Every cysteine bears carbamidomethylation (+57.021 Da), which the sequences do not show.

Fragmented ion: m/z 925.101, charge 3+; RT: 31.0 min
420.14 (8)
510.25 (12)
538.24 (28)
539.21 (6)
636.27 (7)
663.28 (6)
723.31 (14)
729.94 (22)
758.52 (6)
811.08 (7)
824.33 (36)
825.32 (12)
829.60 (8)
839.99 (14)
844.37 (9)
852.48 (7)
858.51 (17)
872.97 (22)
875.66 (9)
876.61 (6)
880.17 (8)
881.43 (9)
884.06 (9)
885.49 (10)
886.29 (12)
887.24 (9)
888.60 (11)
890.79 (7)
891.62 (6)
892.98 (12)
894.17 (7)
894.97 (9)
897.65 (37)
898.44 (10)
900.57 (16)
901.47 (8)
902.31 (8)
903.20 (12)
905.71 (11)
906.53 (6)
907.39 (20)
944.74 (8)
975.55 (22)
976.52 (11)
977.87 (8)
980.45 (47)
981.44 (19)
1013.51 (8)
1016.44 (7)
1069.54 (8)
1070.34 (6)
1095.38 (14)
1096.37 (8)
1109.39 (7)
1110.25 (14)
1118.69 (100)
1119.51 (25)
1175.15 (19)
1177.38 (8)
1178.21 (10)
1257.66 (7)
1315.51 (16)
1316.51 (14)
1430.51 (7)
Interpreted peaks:
ion	m/z
y20^2	1118.69
y9	980.45
b16^2	897.65
y7	824.33
b5	538.24
b18^2	975.55
b13^2	729.94
y9 iso1	981.44
y21^2	1175.15
y23^3	858.51
y12	1315.51
y12 iso1	1316.51
y6	723.31
b15^2	839.99
y10	1095.38
a5	510.25
y7 iso1	825.32
b16-H2O^2	888.60
b8	885.49
y15^2	844.37
y3	420.14
y17^2	944.74
y10 iso1	1096.37
b22^2	1177.38
y22^3	829.60
y18^2	1013.51
y13	1430.51
y5	636.27
y20-H2O^2	1109.39
b14^2	758.52
b12-H2O^2	663.28
b5 iso1	539.21
Likeliest peptide: SLSHLPLHSNKEDGYDGVTSTDNMR
Match probability: 0.99
Close rivals: none found
Chemical formula: C115H181N35O43S
Bond coverage: 16 of 24
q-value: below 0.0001
Protein: Transmembrane protein 106B (Tmem106b, Q80X71)
Protein positions: 4-28
Organism: Mus musculus

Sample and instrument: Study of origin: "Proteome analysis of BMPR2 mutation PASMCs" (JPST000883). The sample was sourced from Mus musculus. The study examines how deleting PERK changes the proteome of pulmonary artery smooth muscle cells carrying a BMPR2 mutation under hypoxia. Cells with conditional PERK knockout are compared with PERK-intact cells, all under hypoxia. For digestion, trypsin was used. The instrument was Orbitrap Fusion ETD. MS2 resolution: low (0.5 m/z tolerance).